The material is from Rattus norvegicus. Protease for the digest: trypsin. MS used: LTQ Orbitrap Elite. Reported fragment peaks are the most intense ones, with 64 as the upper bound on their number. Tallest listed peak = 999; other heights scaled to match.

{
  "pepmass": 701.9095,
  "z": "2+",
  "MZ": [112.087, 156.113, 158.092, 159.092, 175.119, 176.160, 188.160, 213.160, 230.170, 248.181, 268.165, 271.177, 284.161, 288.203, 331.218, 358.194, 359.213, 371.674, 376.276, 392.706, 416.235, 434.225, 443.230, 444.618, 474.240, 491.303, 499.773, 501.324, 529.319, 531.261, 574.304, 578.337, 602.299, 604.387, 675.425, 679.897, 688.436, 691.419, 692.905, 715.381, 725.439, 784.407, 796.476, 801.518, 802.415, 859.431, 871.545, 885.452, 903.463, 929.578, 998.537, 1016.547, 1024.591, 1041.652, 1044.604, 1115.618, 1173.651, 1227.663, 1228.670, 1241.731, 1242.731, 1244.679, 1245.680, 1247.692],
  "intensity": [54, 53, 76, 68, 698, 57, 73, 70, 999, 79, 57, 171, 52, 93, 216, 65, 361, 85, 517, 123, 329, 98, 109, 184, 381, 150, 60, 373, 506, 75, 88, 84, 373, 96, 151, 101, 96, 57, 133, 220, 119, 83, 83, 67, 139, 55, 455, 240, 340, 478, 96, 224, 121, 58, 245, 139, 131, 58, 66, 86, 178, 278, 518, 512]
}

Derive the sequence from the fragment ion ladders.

Precursor m/z 701.9095, charge 2+, neutral mass 1401.804 Da.

From the C-terminus, the y series, with water plus one proton (19.018) as its origin:
y1 175.119: +156.101 = R
y2 288.203: +113.084 = L/I
y? 688.436: +400.233 = a gap that this step does not resolve
y? 801.518: +113.082 = L/I
y? 929.578: +128.060 = possibly Q, or A + G
y? 1044.604: +115.026 = D
Subtract the last y ion from the whole peptide (MH+): 358.21 = E with the terminal +229.16

Reading from the N-terminal end, the b series starts at a proton (1.007):
b1 359.213: +358.206 = E with the terminal +229.16
b2 474.240: +115.027 = D
b3 531.261: +57.021 = G
b4 602.299: +71.038 = A
b5 715.381: +113.082 = L/I
b6 802.415: +87.034 = S
b7 903.463: +101.048 = T
b8 1016.547: +113.084 = L/I
b9 1115.618: +99.071 = V
(MH+ - H2O) less the final b ion: 269.18 = possibly L/I + R

Peptide: [TMT6plex]-EDGAISTIVLR | calculated mass: 1401.803 Da. The mass differences alone cannot distinguish L from I.

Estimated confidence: almost certain
Peak assignments: immonium R-NH3 at 112.087; y1-NH3 at 158.092; y1 at 175.119; whole tag at 230.170; y2-NH3 at 271.177; y2 at 288.203; a1 at 331.218; b1 at 359.213; b2 at 474.240; b3 at 531.261; a4 at 574.304; b4 at 602.299; y6 at 688.436; precursor-H2O++ at 692.905; b5 at 715.381; b6-H2O at 784.407; y7 at 801.518; b6 at 802.415; b7-H2O at 885.452; b7 at 903.463; y9 at 929.578; b8-H2O at 998.537; b8 at 1016.547; y10 at 1044.604; b9 at 1115.618